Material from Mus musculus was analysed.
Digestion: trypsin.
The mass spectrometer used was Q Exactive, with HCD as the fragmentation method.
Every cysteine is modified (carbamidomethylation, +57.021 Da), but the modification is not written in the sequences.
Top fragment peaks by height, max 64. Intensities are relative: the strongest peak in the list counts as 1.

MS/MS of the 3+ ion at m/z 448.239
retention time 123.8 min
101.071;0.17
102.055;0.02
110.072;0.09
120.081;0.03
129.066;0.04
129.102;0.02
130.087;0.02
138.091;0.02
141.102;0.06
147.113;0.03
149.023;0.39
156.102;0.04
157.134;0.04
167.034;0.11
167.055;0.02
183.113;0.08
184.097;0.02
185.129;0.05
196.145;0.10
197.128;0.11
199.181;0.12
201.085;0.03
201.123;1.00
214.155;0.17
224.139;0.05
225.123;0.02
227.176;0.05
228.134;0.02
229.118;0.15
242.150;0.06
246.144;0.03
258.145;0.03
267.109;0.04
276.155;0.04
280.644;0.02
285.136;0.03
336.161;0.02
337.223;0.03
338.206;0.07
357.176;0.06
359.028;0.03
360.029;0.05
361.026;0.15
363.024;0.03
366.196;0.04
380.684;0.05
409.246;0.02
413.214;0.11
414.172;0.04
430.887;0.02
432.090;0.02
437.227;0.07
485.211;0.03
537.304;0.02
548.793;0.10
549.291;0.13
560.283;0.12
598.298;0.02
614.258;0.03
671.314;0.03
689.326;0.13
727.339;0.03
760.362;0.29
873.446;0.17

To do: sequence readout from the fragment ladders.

From precursor m/z 448.239 and charge 3+, the neutral mass comes to 1341.695 Da.

y ions in order from the C-terminus, measured from water plus a proton (19.018):
y1 147.113: +128.095 = K
y2 276.155: +129.042 = E
y3 413.214: +137.059 = H
y4 560.283: +147.069 = F
y5 689.326: +129.043 = E
y6 760.362: +71.036 = A
y7 873.446: +113.084 = L/I
Spacing between the final y ion and MH+: 469.26 = residues not identified by this step

b series from the N-terminal end, starting value H+ (1.007):
b2 229.118: +228.111 = possibly D + L/I, or E + V, or M + P
b3 357.176: +128.058 = Q

The complement of y 873.446 lies 113.09 from b 357.176: L/I

The steps fix [gap 228.111]QLLAEFHEK, where a mass stands for residues that they leave open. Any L could be I.

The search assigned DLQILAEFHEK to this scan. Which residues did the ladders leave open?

The gap of 228.111 is DL, calculated 228.111.
Total: 1341.693 Da calculated, 1341.695 Da from the precursor.

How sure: 99%
Annotation: 201.123 -> a2, 760.362 -> y6, 101.071 -> imm Q, 873.446 -> y7, 214.155 -> int. LQ-CO, 229.118 -> b2, 549.291 -> y9-H2O++ iso1, 689.326 -> y5, 560.283 -> y4, 199.181 -> int. IL-CO, 413.214 -> y3, 548.793 -> y9-H2O++, 110.072 -> imm H, 437.227 -> y7++, 242.150 -> int. LQ, 357.176 -> b3, 380.684 -> y6++, 227.176 -> int. IL, 185.129 -> int. LA, 157.134 -> int. LA-CO, 267.109 -> int. HE, 276.155 -> y2, 147.113 -> y1, 258.145 -> y2-H2O, 285.136 -> int. FH, 120.081 -> imm F, 671.314 -> y5-H2O, 485.211 -> int. AEFH, 201.085 -> int. AE, 129.102 -> y1-H2O, 130.087 -> y1-NH3, 336.161 -> y5-H2O++, 280.644 -> y4++, 102.055 -> imm E